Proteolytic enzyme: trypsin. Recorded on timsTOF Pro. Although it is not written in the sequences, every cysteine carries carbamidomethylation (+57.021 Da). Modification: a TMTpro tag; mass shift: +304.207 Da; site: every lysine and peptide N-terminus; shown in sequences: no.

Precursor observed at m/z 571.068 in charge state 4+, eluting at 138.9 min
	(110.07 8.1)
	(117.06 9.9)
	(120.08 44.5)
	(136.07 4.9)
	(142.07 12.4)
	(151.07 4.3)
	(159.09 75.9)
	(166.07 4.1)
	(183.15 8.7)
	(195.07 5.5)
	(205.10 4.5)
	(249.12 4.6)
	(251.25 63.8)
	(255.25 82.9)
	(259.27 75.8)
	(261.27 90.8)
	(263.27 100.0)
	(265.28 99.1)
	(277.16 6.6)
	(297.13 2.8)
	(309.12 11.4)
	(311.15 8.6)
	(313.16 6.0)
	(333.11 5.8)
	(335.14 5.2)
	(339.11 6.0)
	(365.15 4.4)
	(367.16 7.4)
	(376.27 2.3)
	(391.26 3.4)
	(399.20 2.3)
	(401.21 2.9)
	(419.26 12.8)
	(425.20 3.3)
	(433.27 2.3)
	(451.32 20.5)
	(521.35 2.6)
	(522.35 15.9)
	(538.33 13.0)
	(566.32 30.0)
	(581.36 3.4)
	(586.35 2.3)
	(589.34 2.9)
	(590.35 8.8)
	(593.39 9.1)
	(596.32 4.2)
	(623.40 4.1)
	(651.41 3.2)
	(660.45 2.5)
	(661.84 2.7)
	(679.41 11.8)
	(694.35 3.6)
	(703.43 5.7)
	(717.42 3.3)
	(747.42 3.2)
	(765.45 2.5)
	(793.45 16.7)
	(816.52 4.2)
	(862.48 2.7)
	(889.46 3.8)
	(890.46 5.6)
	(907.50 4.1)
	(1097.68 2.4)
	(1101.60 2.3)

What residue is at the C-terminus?
K, lysine.

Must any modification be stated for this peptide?
None.

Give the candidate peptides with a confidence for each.
NFINNPLAQADWAAK
Certainty: firm, 99%
Competing matches: none

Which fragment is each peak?
451.32,y1
522.35,y2
593.39,y3
419.26,b1
566.32,b2
679.41,b3
793.45,b4
907.50,b5
890.46,b5-NH3
391.26,a1
538.33,a2
651.41,a3
120.08,immonium F
159.09,immonium W

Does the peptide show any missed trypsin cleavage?
Missed cleavages: none.

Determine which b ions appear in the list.
b1, b2, b3, b4 and b5.

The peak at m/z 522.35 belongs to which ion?
You are looking at y2 at m/z 522.35, which corresponds to the last 2 residues (AK), charge 1+.